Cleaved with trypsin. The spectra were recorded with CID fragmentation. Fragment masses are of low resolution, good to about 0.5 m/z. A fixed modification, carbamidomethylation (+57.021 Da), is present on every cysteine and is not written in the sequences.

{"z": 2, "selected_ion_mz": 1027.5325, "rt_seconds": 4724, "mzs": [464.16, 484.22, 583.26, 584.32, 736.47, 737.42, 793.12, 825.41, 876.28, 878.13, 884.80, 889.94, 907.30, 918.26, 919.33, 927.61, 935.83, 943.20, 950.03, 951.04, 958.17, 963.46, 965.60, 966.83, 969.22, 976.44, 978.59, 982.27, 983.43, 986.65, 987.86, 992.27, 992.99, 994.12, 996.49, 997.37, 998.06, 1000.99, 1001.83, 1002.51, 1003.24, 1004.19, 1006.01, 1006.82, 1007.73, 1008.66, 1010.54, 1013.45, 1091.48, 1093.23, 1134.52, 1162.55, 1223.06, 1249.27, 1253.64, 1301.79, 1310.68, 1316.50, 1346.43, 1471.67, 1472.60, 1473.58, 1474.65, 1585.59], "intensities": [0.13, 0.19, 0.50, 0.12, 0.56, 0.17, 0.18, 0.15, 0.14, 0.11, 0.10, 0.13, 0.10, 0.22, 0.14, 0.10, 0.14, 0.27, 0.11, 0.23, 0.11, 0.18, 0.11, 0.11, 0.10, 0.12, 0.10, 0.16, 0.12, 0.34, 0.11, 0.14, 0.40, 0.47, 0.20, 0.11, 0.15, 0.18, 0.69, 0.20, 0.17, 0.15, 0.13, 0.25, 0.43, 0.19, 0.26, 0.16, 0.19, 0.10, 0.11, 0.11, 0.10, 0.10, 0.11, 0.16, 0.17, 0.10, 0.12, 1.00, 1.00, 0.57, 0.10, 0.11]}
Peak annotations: 876.28 y7; 1091.48 y10; 1471.67 y13; 736.47 y13^2+; 793.12 y14^2+; 583.26 b6; 963.46 y8 or b9; 584.32 b6 isotope; 1472.60 y13 isotope
Call: VGDVVLPPWAGSPEDFIQK
Confidence in the match: fairly high
Mass error: -0.8 ppm; Matched intensity: 28%; Order not fixed by the main ion series: V1-V5, P7-W9, A10-S12, P13-K19